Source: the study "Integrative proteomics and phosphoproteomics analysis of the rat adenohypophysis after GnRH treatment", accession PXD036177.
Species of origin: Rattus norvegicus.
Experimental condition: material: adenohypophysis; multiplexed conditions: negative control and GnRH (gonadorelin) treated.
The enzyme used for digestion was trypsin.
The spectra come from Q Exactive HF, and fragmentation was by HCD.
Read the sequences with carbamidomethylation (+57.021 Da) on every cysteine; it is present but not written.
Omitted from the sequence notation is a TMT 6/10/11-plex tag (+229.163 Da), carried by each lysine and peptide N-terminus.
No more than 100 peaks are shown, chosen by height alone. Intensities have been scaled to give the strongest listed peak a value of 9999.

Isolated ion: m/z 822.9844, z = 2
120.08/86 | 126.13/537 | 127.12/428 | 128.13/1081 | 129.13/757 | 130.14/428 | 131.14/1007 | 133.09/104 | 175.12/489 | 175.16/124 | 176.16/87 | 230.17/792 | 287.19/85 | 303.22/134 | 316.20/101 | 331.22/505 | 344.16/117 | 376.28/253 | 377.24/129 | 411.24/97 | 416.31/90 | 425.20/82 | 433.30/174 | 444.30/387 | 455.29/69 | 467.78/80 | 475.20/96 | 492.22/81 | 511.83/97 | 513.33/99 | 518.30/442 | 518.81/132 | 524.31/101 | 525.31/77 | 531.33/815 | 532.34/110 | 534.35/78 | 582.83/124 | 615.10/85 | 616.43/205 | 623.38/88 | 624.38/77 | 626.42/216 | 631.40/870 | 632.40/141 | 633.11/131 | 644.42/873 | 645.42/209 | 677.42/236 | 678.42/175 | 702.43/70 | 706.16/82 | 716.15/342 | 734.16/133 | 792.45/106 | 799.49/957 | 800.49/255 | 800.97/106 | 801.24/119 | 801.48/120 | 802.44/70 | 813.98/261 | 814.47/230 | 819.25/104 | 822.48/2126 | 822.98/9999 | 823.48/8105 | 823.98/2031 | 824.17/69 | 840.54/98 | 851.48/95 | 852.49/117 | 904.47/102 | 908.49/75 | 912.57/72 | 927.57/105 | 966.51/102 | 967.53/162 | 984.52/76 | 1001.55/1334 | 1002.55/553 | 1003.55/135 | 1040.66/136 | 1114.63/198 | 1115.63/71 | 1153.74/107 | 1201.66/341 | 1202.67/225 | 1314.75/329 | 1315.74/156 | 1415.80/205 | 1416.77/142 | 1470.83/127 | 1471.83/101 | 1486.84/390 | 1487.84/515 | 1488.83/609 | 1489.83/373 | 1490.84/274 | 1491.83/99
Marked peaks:
  126.13 reporter
  127.12 reporter
  128.13 reporter
  129.13 reporter
  130.14 reporter
  131.14 reporter
  175.12 y1
  230.17 whole tag
  303.22 a1
  331.22 b1
  344.16 y3-NH3
  416.31 a2
  444.30 b2
  475.20 y4-NH3
  492.22 y4
  513.33 b3-H2O
  531.33 b3
  532.34 b3 13C
  616.43 a4
  644.42 b4
  645.42 b4 13C
  813.98 precursor-H2O++
  814.47 precursor-H2O++ 13C
  822.98 precursor++
  823.48 precursor++ 13C
  823.98 precursor++ 13C2
  840.54 b6
  927.57 b7
  984.52 y9-NH3
  1001.55 y9
  1002.55 y9 13C
  1003.55 y9 13C2
  1040.66 b8
  1114.63 y10
  1115.63 y10 13C
  1153.74 b9
  1201.66 y11
  1202.67 y11 13C
  1314.75 y12
Putative IDs: {"TLSIPVSLLMGER": "99%"}
Modifications: only the fixed ones | Calculated mass: 1643.9483 Da | Error: +3.6 ppm | Explained intensity: 72% | Cleavages seen: 9 of 12 | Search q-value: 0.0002 | Source protein: Lysosomal alpha-glucosidase (Gaa, A6HL76) | Position in protein: 935-947 | Order not fixed by the main ion series: P5-V6, M10-E12